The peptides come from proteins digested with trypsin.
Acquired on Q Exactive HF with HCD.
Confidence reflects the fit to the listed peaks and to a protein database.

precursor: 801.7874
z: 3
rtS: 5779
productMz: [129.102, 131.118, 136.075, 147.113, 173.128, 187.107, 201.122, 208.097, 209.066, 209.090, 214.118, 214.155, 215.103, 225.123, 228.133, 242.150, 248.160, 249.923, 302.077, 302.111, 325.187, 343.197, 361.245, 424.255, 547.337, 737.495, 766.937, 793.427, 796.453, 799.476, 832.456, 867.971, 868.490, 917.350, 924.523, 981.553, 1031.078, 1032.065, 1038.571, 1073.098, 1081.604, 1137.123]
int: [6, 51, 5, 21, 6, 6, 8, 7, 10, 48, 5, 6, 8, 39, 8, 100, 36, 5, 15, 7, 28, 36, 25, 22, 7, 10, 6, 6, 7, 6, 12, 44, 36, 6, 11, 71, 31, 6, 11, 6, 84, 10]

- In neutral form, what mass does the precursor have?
  With 1.00728 as the proton mass, (m/z − 1.00728) × 3 = 2402.340 Da.

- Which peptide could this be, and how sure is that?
  IQTVNLAMRPLQLSQYSVITK (0.99)

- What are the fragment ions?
  147.113 y1, 248.160 y2, 361.245 y3, 1038.571 y9, 766.937 y13^2, 832.456 y14^2, 924.523 y16^2, 981.553 y17^2, 1031.078 y18^2, 1081.604 y19^2, 242.150 b2, 343.197 b3, 129.102 y1-18, 1073.098 y19-17^2, 1137.123 y20-17^2, 225.123 b2-17, 325.187 b3-18, 424.255 b4-18, 214.155 a2, 173.128 internal-TV-28, 187.107 internal-SV, 201.122 internal-TV, 214.118 internal-VN, 228.133 internal-NL, 136.075 imm. Y